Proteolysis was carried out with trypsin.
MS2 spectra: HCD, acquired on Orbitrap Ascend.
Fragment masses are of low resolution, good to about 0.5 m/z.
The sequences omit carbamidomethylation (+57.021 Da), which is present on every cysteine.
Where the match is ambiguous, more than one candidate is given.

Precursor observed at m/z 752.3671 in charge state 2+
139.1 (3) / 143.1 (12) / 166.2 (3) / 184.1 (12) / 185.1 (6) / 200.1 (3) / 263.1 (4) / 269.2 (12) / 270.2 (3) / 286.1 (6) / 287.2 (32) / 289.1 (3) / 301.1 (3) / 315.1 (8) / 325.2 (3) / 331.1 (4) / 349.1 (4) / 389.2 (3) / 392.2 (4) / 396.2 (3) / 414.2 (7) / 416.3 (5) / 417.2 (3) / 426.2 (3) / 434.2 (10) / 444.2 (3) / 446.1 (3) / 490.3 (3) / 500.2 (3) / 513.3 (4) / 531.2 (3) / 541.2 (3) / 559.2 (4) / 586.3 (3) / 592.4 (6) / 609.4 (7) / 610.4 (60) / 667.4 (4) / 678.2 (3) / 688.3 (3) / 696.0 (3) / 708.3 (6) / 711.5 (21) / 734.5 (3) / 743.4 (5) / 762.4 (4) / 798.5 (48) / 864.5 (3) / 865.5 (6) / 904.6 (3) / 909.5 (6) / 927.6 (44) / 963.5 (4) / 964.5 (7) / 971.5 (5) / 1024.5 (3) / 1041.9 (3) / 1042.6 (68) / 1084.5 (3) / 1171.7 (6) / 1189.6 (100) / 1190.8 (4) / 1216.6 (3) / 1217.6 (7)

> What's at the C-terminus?
R (arginine).

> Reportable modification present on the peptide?
Yes. Modification(s): a heavy SILAC label on R14.

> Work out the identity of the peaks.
[(286.1, "y2"), (414.2, "y3"), (513.3, "y4"), (610.4, "y5"), (711.5, "y6"), (798.5, "y7"), (927.6, "y8"), (1042.6, "y9"), (1189.6, "y10"), (315.1, "b4"), (269.2, "y2-NH3"), (396.2, "y3-H2O"), (592.4, "y5-H2O"), (909.5, "y8-H2O"), (1024.5, "y9-H2O"), (1171.7, "y10-H2O"), (184.1, "b3-H2O"), (444.2, "b5-H2O"), (559.2, "b6-H2O"), (688.3, "b7-H2O"), (287.2, "a4"), (434.2, "a5"), (963.5, "a10"), (743.4, "prec-H2O++")]

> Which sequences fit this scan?
1) GSGIFDESTPVQTR[Label:13C(6)15N(4)] (confidence 99%)

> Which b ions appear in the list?
b4.

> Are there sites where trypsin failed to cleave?
Zero missed sites.